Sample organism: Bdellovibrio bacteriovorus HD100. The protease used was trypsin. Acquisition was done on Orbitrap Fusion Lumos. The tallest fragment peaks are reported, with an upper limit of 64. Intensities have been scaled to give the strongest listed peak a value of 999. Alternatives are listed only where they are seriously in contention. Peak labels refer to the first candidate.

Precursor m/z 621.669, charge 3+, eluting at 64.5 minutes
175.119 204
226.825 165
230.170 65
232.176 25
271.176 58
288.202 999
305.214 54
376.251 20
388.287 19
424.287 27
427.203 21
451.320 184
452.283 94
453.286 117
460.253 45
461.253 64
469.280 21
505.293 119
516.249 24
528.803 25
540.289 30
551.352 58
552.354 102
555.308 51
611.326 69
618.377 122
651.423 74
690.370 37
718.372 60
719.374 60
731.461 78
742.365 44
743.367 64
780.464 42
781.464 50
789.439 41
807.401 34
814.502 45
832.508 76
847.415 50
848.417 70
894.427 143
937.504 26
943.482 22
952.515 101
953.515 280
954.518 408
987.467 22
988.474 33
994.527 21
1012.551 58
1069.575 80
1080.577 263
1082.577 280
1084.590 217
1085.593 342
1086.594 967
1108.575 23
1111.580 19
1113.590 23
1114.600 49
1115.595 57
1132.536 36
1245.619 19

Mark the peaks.
288.202 = y2, 175.119 = y1, 894.427 = y7, 618.377 = b3, 505.293 = b2, 731.461 = b4, 832.508 = b5, 271.176 = y2-NH3, 305.214 = whole tag, 814.502 = b5-H2O, 1132.536 = y9, 807.401 = y6, 528.803 = b7++, 516.249 = y8++, 376.251 = b1, 1245.619 = y10

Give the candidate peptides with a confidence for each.
[TMTpro]-AEILTHSQFEDLR, near certain
Likely co-fragmented peptide: [TMTpro]-YSYEASLMALHDR (3+, m/z 620.65): 427.203 = y3, 540.289 = y4, 555.308 = b2, 611.326 = y5, 718.372 = b3, 742.365 = y6, 847.415 = b4